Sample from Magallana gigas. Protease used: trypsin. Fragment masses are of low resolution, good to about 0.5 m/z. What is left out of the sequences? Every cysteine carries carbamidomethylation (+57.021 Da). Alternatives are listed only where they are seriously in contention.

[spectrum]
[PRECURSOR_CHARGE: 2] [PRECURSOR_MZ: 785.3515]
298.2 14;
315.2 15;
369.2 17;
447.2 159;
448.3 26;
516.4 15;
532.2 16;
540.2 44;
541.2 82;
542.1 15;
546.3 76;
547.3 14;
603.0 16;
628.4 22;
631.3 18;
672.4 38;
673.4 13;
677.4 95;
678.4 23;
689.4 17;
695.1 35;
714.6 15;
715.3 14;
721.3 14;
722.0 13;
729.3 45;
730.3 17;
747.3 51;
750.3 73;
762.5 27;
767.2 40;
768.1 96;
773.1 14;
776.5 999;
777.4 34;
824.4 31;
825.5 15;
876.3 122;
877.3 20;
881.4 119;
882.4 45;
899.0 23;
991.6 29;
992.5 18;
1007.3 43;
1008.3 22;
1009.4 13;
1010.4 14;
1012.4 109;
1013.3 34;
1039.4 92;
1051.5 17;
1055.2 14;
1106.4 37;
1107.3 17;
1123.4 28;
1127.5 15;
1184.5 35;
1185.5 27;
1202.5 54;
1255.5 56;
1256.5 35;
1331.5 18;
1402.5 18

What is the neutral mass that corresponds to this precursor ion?
Computed: 1568.688 Da. Method: (m/z − 1.00728) × 2.

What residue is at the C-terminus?
R = arginine.

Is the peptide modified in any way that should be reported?
No reportable modification.

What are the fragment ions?
y4 at 447.2, y5 at 546.3, y6 at 677.4, y7 at 824.4, y8 at 881.4, y9 at 1012.4, y11 at 1184.5, y12 at 1255.5, y12^2+ at 628.4, b10 at 1123.4, b5-H2O at 540.2, b5-NH3 at 541.2, b6-NH3 at 672.4, b7-NH3 at 729.3, b8-NH3 at 876.3, b10-NH3 at 1106.4, prec-H2O^2+ at 776.5, y4 13C at 448.3, b5-NH3 13C at 542.1, y5 13C at 547.3, b6-NH3 13C at 673.4, y6 13C at 678.4, b7-NH3 13C at 730.3, y7 13C at 825.5, b8-NH3 13C at 877.3, y8 13C at 882.4, y9 13C at 1013.3, b10-NH3 13C at 1107.3, y11 13C at 1185.5, y12 13C at 1256.5

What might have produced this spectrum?
QWAGDMGFMVGTNR - very high, 99%

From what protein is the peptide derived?
Mammalian ependymin-related protein 1 (CGI_10023805, K1QKU3), residues 27 to 40.

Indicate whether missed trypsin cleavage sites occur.
Missed cleavages: none.

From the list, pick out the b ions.
b10.